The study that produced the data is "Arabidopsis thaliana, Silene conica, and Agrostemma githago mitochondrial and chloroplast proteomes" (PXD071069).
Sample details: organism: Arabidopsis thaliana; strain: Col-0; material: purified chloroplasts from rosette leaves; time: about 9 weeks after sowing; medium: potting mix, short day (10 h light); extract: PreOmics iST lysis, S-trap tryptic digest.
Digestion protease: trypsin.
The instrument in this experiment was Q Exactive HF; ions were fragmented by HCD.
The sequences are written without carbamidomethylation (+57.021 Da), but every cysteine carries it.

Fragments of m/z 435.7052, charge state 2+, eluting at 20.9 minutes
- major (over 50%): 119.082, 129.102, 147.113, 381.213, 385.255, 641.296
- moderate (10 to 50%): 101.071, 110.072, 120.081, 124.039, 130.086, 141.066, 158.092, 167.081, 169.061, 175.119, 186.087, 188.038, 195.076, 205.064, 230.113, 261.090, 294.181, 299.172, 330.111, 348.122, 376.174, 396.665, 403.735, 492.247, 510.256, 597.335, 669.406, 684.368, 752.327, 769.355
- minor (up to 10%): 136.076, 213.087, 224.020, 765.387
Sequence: TQMESFK
Probability correct: 0.99
Mods: none; Molecular formula: C37H59N9O13S; Theoretical neutral mass: 869.3953 Da; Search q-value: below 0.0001; Order not shown by the fragments: none
Fragment assignments: y1 (147.113), y2 (294.181), y3 (381.213), y4 (510.256), y5 (641.296), y6 (769.355), b2 (230.113), y1-H2O (129.102), y1-NH3 (130.086), y4-H2O (492.247), y6-NH3 (752.327), y6-H2O²⁺ (376.174), b2-NH3 (213.087), internal MES-H2O (330.111), internal MES (348.122), Imm-Q (101.071), Imm-F (120.081)